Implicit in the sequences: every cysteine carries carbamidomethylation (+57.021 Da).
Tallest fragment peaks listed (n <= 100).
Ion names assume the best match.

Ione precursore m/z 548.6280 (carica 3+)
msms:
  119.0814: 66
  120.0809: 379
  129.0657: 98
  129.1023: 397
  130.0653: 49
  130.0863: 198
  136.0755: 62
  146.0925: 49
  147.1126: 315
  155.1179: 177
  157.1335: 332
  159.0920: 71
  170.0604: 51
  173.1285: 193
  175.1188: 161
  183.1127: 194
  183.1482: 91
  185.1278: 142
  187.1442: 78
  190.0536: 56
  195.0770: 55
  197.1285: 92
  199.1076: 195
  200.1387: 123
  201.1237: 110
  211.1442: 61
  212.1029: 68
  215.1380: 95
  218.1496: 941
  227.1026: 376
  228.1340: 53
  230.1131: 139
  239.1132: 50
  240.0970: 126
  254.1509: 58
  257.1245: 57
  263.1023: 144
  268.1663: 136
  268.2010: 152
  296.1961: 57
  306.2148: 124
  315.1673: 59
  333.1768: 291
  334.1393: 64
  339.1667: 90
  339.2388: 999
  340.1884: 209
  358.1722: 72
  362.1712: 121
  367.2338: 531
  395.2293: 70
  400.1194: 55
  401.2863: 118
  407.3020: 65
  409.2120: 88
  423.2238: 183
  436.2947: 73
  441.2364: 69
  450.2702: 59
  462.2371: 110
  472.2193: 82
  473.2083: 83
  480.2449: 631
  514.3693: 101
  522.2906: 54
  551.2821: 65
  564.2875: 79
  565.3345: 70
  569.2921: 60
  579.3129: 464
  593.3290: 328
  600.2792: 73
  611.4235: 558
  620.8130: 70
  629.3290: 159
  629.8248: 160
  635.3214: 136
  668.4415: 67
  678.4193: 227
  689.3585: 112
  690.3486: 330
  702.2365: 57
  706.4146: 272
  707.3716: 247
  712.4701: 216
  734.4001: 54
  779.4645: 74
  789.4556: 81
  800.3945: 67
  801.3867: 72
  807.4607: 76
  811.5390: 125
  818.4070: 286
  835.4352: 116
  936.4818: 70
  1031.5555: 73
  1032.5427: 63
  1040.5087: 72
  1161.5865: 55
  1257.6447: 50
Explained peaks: 175.1188: y1, 401.2863: y3, 514.3693: y4, 611.4235: y5, 306.2148: y5^2, 712.4701: y6, 811.5390: y7, 702.2365: b6-H2O, 159.0920: imm W
Matches:
  WDDDSTIVTPIILR, probability 90%
Theoretical neutral mass: 1642.8566 Da
Mass error: +3.4 ppm
Share of listed intensity explained: 10%
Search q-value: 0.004
Protein: 1-phosphatidylinositol 4,5-bisphosphate phosphodiesterase beta-1 (Plcb1, Q9Z1B3)
Protein's organism: Mus musculus
Order not shown by the fragments: W1-I7

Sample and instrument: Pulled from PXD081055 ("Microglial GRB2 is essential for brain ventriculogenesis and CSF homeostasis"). Organism of origin: Mus musculus. Conditions of this sample: material: whole brain; genotype: microglia-specific Grb2 knockout (Cx3cr1-Cre Grb2 fl/fl); health: hydrocephalus. The protease here was trypsin. How were the spectra acquired? On Q Exactive Plus, using HCD.